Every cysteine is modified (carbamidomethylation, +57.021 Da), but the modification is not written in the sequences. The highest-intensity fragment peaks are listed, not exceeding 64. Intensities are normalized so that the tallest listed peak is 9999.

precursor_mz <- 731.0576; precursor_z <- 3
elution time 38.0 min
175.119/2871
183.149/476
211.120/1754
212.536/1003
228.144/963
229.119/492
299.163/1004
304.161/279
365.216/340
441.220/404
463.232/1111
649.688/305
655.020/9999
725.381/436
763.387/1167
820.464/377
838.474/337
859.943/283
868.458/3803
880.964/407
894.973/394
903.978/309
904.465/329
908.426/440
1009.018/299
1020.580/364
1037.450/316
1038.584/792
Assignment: LDARPIATLSVEAQERHER
Estimated confidence: 99%
PTMs: none | Elemental formula: C92H155N31O31 | Calculated mass: 2190.1505 Da | Bonds covered: 10 of 18 | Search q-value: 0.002 | Precursor neutral mass: 2190.151 Da
Identified fragments: 175.12 -> y1 | 228.14 -> internal-AR | 229.12 -> b2 | 299.16 -> y4^2 | 304.16 -> y2 | 441.22 -> y3 | 463.23 -> y7^2 | 655.02 -> y17^3 | 725.38 -> precursor-NH3^3 | 763.39 -> y13^2 | 820.46 -> b8-H2O | 838.47 -> b8 | 859.94 -> y15-NH3^2 | 868.46 -> y15^2 | 908.43 -> y7-NH3 | 1009.02 -> b18^2 | 1020.58 -> b10-H2O | 1038.58 -> b10

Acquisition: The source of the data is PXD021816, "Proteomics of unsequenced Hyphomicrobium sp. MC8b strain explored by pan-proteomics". Sample: Hyphomicrobium sp. MC8b. Sample conditions: strain: MC8b; material: cells; medium: mineral minimal medium; time: exponential phase; genome: PRJEB40967. The proteins had been digested by trypsin. Instrument | Q Exactive HF.